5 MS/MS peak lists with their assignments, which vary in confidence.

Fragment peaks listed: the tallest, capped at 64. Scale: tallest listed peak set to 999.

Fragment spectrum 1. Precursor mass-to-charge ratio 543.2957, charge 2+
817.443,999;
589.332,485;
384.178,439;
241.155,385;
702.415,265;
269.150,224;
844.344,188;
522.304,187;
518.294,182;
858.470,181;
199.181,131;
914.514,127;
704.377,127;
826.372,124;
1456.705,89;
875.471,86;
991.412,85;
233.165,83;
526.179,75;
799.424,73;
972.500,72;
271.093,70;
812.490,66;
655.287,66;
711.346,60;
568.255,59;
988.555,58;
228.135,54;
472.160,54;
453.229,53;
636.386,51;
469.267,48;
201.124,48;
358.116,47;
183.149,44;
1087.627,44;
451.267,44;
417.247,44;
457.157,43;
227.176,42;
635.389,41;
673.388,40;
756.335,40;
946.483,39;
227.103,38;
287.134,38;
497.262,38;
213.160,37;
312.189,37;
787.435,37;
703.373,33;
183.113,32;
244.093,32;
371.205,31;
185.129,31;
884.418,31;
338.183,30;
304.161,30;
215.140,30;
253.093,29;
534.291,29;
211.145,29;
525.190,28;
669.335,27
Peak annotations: none
Suggested sequence: no reliable match

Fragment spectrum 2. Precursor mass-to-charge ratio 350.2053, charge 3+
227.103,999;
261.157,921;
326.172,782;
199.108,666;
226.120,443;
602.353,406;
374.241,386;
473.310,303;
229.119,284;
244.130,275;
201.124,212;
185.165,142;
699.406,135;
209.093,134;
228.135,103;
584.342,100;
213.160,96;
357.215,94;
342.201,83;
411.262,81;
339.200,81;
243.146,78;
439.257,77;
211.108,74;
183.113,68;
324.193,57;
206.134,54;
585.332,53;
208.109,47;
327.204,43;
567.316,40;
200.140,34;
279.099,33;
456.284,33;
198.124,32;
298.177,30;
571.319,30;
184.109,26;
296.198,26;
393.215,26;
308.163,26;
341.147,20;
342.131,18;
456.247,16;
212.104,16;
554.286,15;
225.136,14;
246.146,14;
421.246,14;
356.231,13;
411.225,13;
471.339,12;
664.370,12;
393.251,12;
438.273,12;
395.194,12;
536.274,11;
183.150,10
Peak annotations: none
Suggested sequence: unidentified

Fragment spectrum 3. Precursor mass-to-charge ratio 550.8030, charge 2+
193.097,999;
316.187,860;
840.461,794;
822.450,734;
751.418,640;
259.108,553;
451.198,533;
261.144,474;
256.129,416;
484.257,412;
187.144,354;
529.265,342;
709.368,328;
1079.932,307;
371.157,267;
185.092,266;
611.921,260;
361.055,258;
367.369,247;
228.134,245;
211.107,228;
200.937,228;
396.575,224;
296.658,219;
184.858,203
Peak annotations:
- 261.144: y2
- 256.129: b3
- 840.461: b8
- 751.418: b7-H2O
- 822.450: b8-H2O
- 228.134: a3
- 484.257: internal PSWL
Suggested sequence: APSWLLTALE [0.50]

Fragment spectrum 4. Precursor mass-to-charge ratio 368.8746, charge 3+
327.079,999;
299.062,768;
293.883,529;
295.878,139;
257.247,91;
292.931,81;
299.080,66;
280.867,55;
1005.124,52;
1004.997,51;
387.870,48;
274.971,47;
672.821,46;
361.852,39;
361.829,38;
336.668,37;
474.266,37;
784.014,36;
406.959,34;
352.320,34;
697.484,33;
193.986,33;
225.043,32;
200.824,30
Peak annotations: none
Suggested sequence: none found

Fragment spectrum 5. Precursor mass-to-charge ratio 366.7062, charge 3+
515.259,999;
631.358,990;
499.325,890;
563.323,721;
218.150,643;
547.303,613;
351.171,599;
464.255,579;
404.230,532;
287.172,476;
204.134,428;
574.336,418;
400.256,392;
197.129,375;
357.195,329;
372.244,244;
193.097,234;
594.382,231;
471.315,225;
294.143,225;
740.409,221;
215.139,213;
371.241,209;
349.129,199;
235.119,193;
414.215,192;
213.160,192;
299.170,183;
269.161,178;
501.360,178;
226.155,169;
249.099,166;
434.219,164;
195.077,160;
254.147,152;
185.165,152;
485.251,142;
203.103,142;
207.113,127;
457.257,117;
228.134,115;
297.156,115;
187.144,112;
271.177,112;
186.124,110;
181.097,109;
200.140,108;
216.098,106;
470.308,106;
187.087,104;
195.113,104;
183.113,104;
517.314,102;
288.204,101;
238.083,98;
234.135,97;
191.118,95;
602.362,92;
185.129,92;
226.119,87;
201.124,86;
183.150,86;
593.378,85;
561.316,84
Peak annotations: none
Suggested sequence: no peptide assigned

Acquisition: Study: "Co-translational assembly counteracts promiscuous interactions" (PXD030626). Sample: Saccharomyces cerevisiae. Strep-Tactin affinity pull-down eluates reduced (TCEP), alkylated (IAA), S-trap tryptic digestion, OASIS desalting; nano-LC C18 (50 cm) 90 min gradient, data-dependent HCD on Orbitrap Fusion Lumos. Recorded for this sample: material: affinity pull-down eluate. Proteolysis: trypsin. The experiment used Orbitrap Fusion Lumos as its mass spectrometer. These are deconvoluted peaks, so an ion of higher charge, the precursor included, can appear at its 1+ m/z.